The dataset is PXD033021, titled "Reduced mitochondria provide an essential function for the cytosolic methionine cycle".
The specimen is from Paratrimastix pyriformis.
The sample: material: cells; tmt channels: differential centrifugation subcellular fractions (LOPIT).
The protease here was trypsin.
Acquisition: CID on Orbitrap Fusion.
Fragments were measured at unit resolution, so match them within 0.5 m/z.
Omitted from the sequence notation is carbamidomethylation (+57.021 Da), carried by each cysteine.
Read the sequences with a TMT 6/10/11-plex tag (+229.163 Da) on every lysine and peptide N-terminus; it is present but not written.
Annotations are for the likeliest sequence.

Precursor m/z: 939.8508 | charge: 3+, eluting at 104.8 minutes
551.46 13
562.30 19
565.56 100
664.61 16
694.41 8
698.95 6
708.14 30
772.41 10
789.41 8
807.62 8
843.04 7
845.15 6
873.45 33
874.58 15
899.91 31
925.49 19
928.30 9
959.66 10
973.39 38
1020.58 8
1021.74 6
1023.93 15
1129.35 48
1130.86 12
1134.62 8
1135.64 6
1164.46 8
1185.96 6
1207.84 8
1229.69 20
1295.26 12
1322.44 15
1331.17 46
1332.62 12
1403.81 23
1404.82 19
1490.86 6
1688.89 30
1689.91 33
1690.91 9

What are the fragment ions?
{"873.45": "y8", "1020.58": "y9 +F", "1134.62": "y10 +N", "1403.81": "y13 +PTA", "1490.86": "y14 +S", "1688.89": "y16 +PT", "845.15": "y16^2", "1023.93": "y17^2 +K", "1185.96": "y20^2 +NPL", "562.30": "b3 +MSN", "772.41": "b5 +PL", "565.56": "b6^2 +K", "664.61": "b8^2 +PT", "708.14": "b9^2 +S", "899.91": "b13^2", "973.39": "b14^2 +F", "1164.46": "b18^2", "1207.84": "b19^2 +S", "1322.44": "b21^2 +TQ", "698.95": "b9-H2O^2", "874.58": "y8 iso1", "1135.64": "y10 iso1", "1404.82": "y13 iso1", "1689.91": "y16 iso1"}

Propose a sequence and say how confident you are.
  MSNPLKPTSPTANFPTALSTQR - very strong

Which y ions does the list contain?
y8, y9, y10, y13, y14, y16, y17 and y20.

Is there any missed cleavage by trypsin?
Missed sites: 0.

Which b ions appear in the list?
b3, b5, b6, b8, b9, b13, b14, b18, b19 and b21.

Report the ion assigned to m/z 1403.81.
The m/z 1403.81 peak is y13, meaning the last 13 residues (PTANFPTALSTQR), charge 1+.